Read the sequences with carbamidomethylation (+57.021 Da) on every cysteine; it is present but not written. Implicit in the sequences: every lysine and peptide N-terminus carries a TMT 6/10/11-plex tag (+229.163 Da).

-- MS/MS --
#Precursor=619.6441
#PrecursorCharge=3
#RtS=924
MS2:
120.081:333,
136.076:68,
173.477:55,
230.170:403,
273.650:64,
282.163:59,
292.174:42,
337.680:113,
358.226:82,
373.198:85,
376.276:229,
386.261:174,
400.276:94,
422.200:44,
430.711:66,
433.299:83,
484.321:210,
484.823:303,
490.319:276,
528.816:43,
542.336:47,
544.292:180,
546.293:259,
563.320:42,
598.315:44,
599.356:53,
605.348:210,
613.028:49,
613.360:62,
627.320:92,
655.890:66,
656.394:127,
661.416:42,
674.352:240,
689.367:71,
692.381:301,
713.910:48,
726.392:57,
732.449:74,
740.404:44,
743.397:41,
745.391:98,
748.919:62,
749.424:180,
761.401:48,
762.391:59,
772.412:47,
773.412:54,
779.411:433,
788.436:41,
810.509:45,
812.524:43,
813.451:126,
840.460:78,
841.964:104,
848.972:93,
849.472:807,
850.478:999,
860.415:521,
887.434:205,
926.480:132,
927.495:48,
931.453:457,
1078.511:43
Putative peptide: GVCQAN(+0.98)AFSSDNK [99%]
Formula: C72[13C]8H127N19[15N]2O27S | Calculated monoisotopic mass: 1855.9140 Da | Precursor error: -1.9 ppm | Bond coverage: 11 of 12 | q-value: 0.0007 | Measured neutral mass: 1855.910 Da | Stretches of unproven order: G1-V2
Marked peaks: imm(F) = 120.081 | tag ion = 230.170 | y1 = 376.276 | b2 = 386.261 | y2 = 490.319 | b3 = 546.293 | y3 = 605.348 | b4 = 674.352 | y4 = 692.381 | b5 = 745.391 | y5-H2O = 761.401 | y5-NH3 = 762.391 | y5 = 779.411 | b6 = 860.415 | y6 = 926.480 | b7 = 931.453

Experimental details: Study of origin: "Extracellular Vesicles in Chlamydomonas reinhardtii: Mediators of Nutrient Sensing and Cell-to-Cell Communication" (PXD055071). The sample originates from Chlamydomonas reinhardtii. Recorded for this sample: material: extracellular vesicles from culture medium. Peptides were produced with trypsin as the protease. MS instrument: Orbitrap Fusion | fragmentation: HCD.